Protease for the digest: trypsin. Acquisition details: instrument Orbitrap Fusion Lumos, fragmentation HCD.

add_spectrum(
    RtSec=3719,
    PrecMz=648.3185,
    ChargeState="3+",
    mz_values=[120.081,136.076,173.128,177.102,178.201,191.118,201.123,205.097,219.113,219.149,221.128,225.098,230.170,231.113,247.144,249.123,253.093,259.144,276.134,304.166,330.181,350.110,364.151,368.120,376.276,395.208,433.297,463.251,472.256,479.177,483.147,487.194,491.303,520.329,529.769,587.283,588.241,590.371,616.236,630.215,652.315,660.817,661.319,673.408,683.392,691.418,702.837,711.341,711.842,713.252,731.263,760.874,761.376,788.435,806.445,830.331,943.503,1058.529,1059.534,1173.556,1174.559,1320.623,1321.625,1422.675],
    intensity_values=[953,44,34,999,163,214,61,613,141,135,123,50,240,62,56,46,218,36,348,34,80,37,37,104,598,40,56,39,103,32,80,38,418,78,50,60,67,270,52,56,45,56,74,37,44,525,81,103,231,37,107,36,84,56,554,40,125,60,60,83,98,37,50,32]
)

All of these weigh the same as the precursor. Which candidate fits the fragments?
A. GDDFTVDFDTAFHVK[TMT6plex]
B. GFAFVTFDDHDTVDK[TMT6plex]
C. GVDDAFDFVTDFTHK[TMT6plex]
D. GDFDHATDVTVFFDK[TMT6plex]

B
Matched b and y ion counts: 1 for A, 17 for B, 1 for C and 2 for D.

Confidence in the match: confident, 99%
Peak identities:
* 376.276 = y1 +K[TMT6plex]
* 491.303 = y2 +D
* 590.371 = y3 +V
* 691.418 = y4 +T
* 806.445 = y5 +D
* 943.503 = y6 +H
* 472.256 = y6++
* 1058.529 = y7 +D
* 529.769 = y7++
* 1173.556 = y8 +D
* 587.283 = y8++
* 1320.623 = y9 +F
* 660.817 = y9++
* 711.341 = y10++ +T
* 760.874 = y11++ +V
* 205.097 = b2 +GF
* 276.134 = b3 +A
* 673.408 = y4-H2O
* 788.435 = y5-H2O
* 463.251 = y6-H2O++
* 177.102 = a2
* 173.128 = VT-CO internal
* 191.118 = FA-CO internal
* 201.123 = VT internal
* 219.113 = FA internal
* 219.149 = FV-CO internal
* 221.128 = TF-CO internal
* 225.098 = DH-CO internal
* 231.113 = TF-H2O internal
* 247.144 = FV internal
* 249.123 = TF internal
* 253.093 = DH internal
* 364.151 = TFD internal
* 368.120 = DDH internal
* 479.177 = TFDD internal
* 483.147 = DDHD internal
* 120.081 = imm F
* 230.170 = cleaved tag
* 661.319 = y9++ 13C
* 1059.534 = y7 13C
* 1174.559 = y8 13C
* 1321.625 = y9 13C